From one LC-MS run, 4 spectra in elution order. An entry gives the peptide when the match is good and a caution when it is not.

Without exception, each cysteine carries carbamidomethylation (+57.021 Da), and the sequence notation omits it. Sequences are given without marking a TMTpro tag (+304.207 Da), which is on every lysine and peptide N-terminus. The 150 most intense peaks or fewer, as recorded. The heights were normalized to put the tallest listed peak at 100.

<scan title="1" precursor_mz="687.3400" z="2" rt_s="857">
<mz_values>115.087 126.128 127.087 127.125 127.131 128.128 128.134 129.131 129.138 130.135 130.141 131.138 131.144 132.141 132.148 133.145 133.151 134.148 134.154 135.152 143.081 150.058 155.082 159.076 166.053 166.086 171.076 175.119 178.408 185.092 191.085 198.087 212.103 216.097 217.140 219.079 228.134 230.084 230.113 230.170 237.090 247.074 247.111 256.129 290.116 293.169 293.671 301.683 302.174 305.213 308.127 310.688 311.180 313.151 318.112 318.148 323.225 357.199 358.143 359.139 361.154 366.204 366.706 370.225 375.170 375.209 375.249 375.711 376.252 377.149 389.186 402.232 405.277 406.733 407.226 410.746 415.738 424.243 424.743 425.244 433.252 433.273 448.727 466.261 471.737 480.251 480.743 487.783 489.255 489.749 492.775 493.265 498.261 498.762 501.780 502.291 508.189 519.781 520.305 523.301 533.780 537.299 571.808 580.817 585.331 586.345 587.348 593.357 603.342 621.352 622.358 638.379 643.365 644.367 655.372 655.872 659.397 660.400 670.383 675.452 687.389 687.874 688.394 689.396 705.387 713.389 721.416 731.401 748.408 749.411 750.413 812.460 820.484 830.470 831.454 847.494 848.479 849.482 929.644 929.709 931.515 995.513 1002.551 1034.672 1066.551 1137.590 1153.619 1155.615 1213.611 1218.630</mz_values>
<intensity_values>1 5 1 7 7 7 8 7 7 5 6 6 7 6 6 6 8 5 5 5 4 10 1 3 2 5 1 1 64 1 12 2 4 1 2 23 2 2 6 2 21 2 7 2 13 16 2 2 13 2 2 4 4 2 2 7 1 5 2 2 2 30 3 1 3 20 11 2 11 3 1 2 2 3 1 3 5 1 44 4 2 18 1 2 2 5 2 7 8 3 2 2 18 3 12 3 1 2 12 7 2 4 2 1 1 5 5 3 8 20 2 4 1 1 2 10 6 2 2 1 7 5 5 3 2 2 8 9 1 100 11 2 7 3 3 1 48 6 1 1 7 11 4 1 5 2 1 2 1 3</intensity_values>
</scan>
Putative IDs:
1. QSTQVM[+15.9949]AASM	secure
Marked peaks: 150.058 y(1), 237.090 y(2), 308.127 y(3), 433.273 b(1), 520.305 b(2), 621.352 b(3), 749.411 b(4), 848.479 b(5), 995.513 b(6), 1066.551 b(7), 1137.590 b(8), 219.079 y(2)-H2O, 290.116 y(3)-H2O, 361.154 y(4)-H2O, 508.189 y(5)-H2O, 502.291 b(2)-H2O, 603.342 b(3)-H2O, 731.401 b(4)-H2O, 830.470 b(5)-H2O, 831.454 b(5)-NH3, 931.515 b(6)-CH4SO, 1002.551 b(7)-CH4SO, 405.277 a(1), 593.357 a(3), 721.416 a(4), 820.484 a(5), 212.103 internal AAS-H2O, 230.113 internal AAS, 318.148 internal VM[+15.9949]A, 375.170 internal QVM[+15.9949], 377.149 internal M[+15.9949]AAS, 389.186 internal VM[+15.9949]AA, 305.213 cleaved tag, 126.128 reporter ion, 127.125 reporter ion, 127.131 reporter ion, 128.128 reporter ion, 128.134 reporter ion, 129.131 reporter ion, 129.138 reporter ion, 130.135 reporter ion, 130.141 reporter ion, 131.138 reporter ion, 131.144 reporter ion, 132.141 reporter ion, 132.148 reporter ion, 133.145 reporter ion, 133.151 reporter ion, 134.148 reporter ion, 134.154 reporter ion, 135.152 reporter ion, 622.358 b(3) M+1, 750.413 b(4) M+1, 849.482 b(5) M+1

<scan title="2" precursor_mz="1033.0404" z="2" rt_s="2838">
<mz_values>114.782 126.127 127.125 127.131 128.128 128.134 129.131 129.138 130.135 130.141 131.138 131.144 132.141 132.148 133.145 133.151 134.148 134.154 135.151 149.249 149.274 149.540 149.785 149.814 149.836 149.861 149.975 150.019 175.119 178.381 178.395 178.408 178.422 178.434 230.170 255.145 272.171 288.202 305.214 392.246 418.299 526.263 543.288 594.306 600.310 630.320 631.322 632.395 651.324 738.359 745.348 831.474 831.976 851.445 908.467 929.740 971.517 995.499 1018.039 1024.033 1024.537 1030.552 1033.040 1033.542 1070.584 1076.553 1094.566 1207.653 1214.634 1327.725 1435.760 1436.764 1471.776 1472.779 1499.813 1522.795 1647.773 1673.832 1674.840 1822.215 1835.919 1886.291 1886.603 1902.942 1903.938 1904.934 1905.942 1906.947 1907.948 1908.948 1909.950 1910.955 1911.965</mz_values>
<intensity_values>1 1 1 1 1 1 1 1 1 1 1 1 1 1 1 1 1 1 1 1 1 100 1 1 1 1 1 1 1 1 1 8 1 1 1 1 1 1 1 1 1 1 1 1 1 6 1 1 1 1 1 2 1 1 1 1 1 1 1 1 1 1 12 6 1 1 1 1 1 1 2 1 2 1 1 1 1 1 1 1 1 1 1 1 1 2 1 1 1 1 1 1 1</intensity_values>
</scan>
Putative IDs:
1. SSDGSLGSVLLDSPSSPR	uncertain
Marked peaks: 175.119 y(1), 272.171 y(2), 543.288 y(5), 630.320 y(6), 745.348 y(7), 971.517 y(9), 1070.584 y(10), 1214.634 y(12), 1327.725 y(13), 1471.776 y(15), 1673.832 y(17), 392.246 b(1), 594.306 b(3), 651.324 b(4), 738.359 b(5), 851.445 b(6), 908.467 b(7), 995.499 b(8), 1094.566 b(9), 1207.653 b(10), 1435.760 b(12), 1522.795 b(13), 255.145 y(2)-NH3, 526.263 y(5)-NH3, 1076.553 b(9)-H2O, 1024.033 p-H2O(2+), 1033.040 p(2+), 305.214 cleaved tag, 126.127 reporter ion, 127.125 reporter ion, 127.131 reporter ion, 128.128 reporter ion, 128.134 reporter ion, 129.131 reporter ion, 129.138 reporter ion, 130.135 reporter ion, 130.141 reporter ion, 131.138 reporter ion, 131.144 reporter ion, 132.141 reporter ion, 132.148 reporter ion, 133.145 reporter ion, 133.151 reporter ion, 134.148 reporter ion, 134.154 reporter ion, 135.151 reporter ion, 631.322 y(6) M+1, 1024.537 p-H2O(2+) M+1, 1033.542 p(2+) M+1, 1436.764 b(12) M+1, 1472.779 y(15) M+1, 1674.840 y(17) M+1

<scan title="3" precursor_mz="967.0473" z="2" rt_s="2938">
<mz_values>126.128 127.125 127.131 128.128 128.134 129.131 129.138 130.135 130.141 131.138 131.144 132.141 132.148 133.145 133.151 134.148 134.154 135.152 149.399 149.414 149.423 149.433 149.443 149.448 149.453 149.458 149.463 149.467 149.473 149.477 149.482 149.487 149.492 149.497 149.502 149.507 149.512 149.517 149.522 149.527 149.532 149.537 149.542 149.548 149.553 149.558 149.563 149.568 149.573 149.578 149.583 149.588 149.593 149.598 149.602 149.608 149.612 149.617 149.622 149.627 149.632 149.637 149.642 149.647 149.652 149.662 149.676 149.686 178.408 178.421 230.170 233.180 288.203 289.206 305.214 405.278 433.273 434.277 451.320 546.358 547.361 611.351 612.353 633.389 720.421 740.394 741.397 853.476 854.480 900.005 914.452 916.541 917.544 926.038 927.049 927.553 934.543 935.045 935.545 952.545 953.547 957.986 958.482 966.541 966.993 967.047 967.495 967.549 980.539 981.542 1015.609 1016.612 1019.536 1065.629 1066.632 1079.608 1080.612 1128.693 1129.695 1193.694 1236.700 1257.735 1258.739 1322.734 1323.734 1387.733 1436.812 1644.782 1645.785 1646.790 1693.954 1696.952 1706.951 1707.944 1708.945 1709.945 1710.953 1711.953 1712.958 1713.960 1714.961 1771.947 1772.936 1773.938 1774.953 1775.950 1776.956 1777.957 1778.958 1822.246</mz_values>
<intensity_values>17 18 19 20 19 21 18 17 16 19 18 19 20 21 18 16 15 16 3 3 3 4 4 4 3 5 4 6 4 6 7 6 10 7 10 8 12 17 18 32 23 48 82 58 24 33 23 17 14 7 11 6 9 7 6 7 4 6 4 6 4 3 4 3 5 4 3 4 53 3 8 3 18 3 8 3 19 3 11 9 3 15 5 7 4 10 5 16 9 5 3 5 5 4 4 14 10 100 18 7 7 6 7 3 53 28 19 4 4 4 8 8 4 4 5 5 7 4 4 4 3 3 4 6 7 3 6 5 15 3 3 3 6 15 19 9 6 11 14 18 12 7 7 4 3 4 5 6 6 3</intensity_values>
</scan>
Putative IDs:
1. QLSSM[+15.9949]LVLECK at M+1	probable
Marked peaks: 451.320 y(1), 611.351 y(2), 740.394 y(3), 853.476 y(4), 952.545 y(5), 1065.629 y(6), 433.273 b(1), 546.358 b(2), 633.389 b(3), 720.421 b(4), 980.539 b(6), 1079.608 b(7), 934.543 y(5)-H2O, 1322.734 y(9)-CH4SO, 916.541 b(6)-CH4SO, 1015.609 b(7)-CH4SO, 1128.693 b(8)-CH4SO, 1257.735 b(9)-CH4SO, 405.278 a(1), 966.541 p(2+), 305.214 cleaved tag, 126.128 reporter ion, 127.125 reporter ion, 127.131 reporter ion, 128.128 reporter ion, 128.134 reporter ion, 129.131 reporter ion, 129.138 reporter ion, 130.135 reporter ion, 130.141 reporter ion, 131.138 reporter ion, 131.144 reporter ion, 132.141 reporter ion, 132.148 reporter ion, 133.145 reporter ion, 133.151 reporter ion, 134.148 reporter ion, 134.154 reporter ion, 135.152 reporter ion, 434.277 b(1) M+1, 547.361 b(2) M+1, 612.353 y(2) M+1, 741.397 y(3) M+1, 854.480 y(4) M+1, 917.544 b(6)-CH4SO M+1, 935.545 y(5)-H2O M+1, 953.547 y(5) M+1, 967.047 p(2+) M+1, 967.549 p(2+) M+2, 981.542 b(6) M+1, 1016.612 b(7)-CH4SO M+1, 1066.632 y(6) M+1, 1080.612 b(7) M+1, 1129.695 b(8)-CH4SO M+1, 1258.739 b(9)-CH4SO M+1, 1323.734 y(9)-CH4SO M+1

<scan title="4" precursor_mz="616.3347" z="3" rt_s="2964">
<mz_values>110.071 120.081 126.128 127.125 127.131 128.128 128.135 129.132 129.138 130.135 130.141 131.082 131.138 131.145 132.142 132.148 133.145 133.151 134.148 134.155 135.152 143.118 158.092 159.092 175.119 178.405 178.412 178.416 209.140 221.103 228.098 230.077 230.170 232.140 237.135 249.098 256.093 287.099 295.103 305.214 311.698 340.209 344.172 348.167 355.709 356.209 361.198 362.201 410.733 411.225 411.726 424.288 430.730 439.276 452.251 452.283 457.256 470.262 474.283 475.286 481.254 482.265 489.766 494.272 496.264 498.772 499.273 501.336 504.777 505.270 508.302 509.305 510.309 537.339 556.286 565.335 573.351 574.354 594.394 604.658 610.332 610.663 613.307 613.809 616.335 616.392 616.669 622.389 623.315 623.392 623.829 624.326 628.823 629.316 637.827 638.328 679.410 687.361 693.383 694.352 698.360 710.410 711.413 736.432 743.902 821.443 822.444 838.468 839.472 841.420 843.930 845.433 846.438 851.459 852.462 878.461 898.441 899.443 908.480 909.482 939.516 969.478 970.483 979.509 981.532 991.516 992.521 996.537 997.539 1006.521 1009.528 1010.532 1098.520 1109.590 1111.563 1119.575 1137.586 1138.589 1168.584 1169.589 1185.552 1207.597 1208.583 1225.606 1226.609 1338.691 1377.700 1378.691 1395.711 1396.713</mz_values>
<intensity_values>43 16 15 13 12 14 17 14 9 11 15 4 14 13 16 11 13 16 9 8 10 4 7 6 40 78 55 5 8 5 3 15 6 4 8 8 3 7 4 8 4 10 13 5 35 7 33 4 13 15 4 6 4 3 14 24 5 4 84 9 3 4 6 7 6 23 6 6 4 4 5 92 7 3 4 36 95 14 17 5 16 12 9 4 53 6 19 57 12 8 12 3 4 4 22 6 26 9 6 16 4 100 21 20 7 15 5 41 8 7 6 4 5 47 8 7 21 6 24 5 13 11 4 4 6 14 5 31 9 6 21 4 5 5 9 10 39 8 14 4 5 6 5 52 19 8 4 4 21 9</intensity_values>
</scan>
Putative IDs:
1. FGIGGDGTQHVLWR	secure
Marked peaks: 175.119 y(1), 361.198 y(2), 474.283 y(3), 573.351 y(4), 710.410 y(5), 355.709 y(5)(2+), 838.468 y(6), 939.516 y(7), 470.262 y(7)(2+), 996.537 y(8), 498.772 y(8)(2+), 1111.563 y(9), 556.286 y(9)(2+), 1168.584 y(10), 1225.606 y(11), 613.307 y(11)(2+), 1338.691 y(12), 1395.711 y(13), 698.360 y(13)(2+), 452.283 b(1), 509.305 b(2), 622.389 b(3), 679.410 b(4), 736.432 b(5), 851.459 b(6), 908.480 b(7), 1009.528 b(8), 1137.586 b(9), 637.827 b(10)(2+), 687.361 b(11)(2+), 743.902 b(12)(2+), 158.092 y(1)-NH3, 344.172 y(2)-NH3, 457.256 y(3)-NH3, 693.383 y(5)-NH3, 821.443 y(6)-NH3, 411.225 y(6)-NH3(2+), 979.509 y(8)-NH3, 489.766 y(8)-H2O(2+), 1207.597 y(11)-H2O, 1208.583 y(11)-NH3, 1377.700 y(13)-H2O, 991.516 b(8)-H2O, 1119.575 b(9)-H2O, 628.823 b(10)-H2O(2+), 629.316 b(10)-NH3(2+), 424.288 a(1), 594.394 a(3), 981.532 a(8), 1109.590 a(9), 610.332 p-H2O(3+), 616.335 p(3+), 209.140 internal HV-CO, 230.077 internal GGD, 237.135 internal HV, 287.099 internal GGDG, 110.071 Imm-H, 120.081 Imm-F, 159.092 Imm-W, 305.214 cleaved tag, 126.128 reporter ion, 127.125 reporter ion, 127.131 reporter ion, 128.128 reporter ion, 128.135 reporter ion, 129.132 reporter ion, 129.138 reporter ion, 130.135 reporter ion, 130.141 reporter ion, 131.138 reporter ion, 131.145 reporter ion, 132.142 reporter ion, 132.148 reporter ion, 133.145 reporter ion, 133.151 reporter ion, 134.148 reporter ion, 134.155 reporter ion, 135.152 reporter ion, 356.209 y(5)(2+) M+1, 362.201 y(2) M+1, 411.726 y(6)-NH3(2+) M+1, 475.286 y(3) M+1, 499.273 y(8)(2+) M+1, 510.309 b(2) M+1, 574.354 y(4) M+1, 610.663 p-H2O(3+) M+1, 613.809 y(11)(2+) M+1, 616.669 p(3+) M+1, 623.392 b(3) M+1, 638.328 b(10)(2+) M+1, 711.413 y(5) M+1, 822.444 y(6)-NH3 M+1, 839.472 y(6) M+1, 852.462 b(6) M+1, 909.482 b(7) M+1, 992.521 b(8)-H2O M+1, 997.539 y(8) M+1, 1010.532 b(8) M+1, 1138.589 b(9) M+1, 1169.589 y(10) M+1, 1226.609 y(11) M+1, 1396.713 y(13) M+1

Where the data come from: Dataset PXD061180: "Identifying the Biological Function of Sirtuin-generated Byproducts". The origin of the sample is Homo sapiens. Recorded for this sample: strain: HCT116; material: cell lysate; extract: soluble fraction after 48-58 °C heat gradient; multiplexed treatments: water control, O-acetyl-ADP-ribose, ADP-ribose, nicotinamide, NAD, AMP (1 mM each). Proteolysis: trypsin. Mass spectrometer Orbitrap Fusion Lumos, fragmentation HCD.